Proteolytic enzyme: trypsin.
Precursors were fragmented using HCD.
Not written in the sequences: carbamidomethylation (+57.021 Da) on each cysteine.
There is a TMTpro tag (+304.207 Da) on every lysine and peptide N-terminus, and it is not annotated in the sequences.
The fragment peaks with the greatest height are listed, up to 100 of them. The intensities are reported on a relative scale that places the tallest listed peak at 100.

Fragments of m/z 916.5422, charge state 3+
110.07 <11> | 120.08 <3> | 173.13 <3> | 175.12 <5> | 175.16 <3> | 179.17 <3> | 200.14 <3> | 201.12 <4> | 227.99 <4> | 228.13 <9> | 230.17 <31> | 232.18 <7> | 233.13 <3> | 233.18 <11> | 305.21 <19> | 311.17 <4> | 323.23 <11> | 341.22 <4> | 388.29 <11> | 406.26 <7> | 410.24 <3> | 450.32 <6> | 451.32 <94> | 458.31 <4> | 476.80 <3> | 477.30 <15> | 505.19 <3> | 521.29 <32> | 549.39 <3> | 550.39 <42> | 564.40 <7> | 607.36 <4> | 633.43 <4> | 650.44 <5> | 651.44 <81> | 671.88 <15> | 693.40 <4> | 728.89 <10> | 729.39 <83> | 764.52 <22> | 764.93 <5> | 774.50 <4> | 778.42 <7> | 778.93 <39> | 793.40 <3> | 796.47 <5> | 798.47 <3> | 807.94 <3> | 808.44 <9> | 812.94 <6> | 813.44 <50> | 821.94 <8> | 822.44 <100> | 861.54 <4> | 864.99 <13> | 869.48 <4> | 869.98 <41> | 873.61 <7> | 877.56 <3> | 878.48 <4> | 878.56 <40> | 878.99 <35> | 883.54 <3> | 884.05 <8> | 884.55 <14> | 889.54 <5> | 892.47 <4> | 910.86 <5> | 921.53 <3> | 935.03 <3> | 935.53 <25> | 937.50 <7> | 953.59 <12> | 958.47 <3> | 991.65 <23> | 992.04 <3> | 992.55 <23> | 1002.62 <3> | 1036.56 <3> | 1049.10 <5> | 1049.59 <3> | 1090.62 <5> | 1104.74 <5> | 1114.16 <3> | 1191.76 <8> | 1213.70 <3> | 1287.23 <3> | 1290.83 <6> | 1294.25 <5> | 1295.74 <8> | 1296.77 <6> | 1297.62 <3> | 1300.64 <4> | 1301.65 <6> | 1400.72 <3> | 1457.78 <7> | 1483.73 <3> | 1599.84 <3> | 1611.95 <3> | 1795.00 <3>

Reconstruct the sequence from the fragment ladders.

The neutral mass calculated from the precursor m/z 916.5422 and charge 3+ is 2746.605 Da.

y series, read from the C-terminus, beginning at water plus a proton (19.018):
y1 451.32: +432.30 = K(+304.21)
y2 550.39: +99.07 = V
y3 651.44: +101.05 = T
y4 764.52: +113.08 = L/I
y5 878.56: +114.04 = N
y6 991.65: +113.09 = L/I
y7 1104.74: +113.09 = L/I
y8 1191.76: +87.02 = S
y9 1290.83: +99.07 = V
y? 1795.00: +504.17 = a gap (residues unknown)
Delta (MH+ - last y): 952.61 = a gap (residues unknown)

Start at 1.007 (a proton) and follow the b series from the N-terminus:
b1 406.26: +405.25 = T with the terminal +304.21
b2 521.29: +115.03 = D
b3 953.59: +432.30 = K(+304.21)
b5 1213.70: +260.11 = perhaps L/I + M(+15.99), or P + Y (order unknown)
b7 1457.78: +244.08 = perhaps D + E, or M(+15.99) + P (order unknown)

Partial sequence: TDK(260.11 Da)(244.08 Da)VSLLNLTVK. Mass does not tell L from I, so L stands for either.

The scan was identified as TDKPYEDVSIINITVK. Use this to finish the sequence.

The gap of 260.11 is PY, calculated 260.116.
The gap of 244.08 is ED, calculated 244.070.
Whole peptide: calculated 2746.594 Da, measured 2746.605.

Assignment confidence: almost certain, 99%
Assignments: b9++ at 822.44, y1 at 451.32, b7++ at 729.39, y3 at 651.44, b9-H2O++ at 813.44, y2 at 550.39, b10-H2O++ at 869.98, y5 at 878.56, b8++ at 778.93, b10++ at 878.99, b2 at 521.29, b11++ at 935.53, b12++ at 992.55, y6 at 991.65, y4 at 764.52, intact tag at 305.21, b3++ at 477.30, b6++ at 671.88, b3 at 953.59, int(IN) at 228.13, y8 at 1191.76, b7 at 1457.78, b1 at 406.26, y9 at 1290.83, y7 at 1104.74, b14-H2O++ at 1090.62, prec-NH3+++ at 910.86, b13++ at 1049.10, b5++ at 607.36, int(IIN) at 341.22, y5-NH3 at 861.54, int(SI) at 201.12, y3-H2O at 633.43, int(IN-CO) at 200.14, b5 at 1213.70, int(SI-CO) at 173.13, int(PYED) at 505.19, y14++ at 1114.16, y13 at 1795.00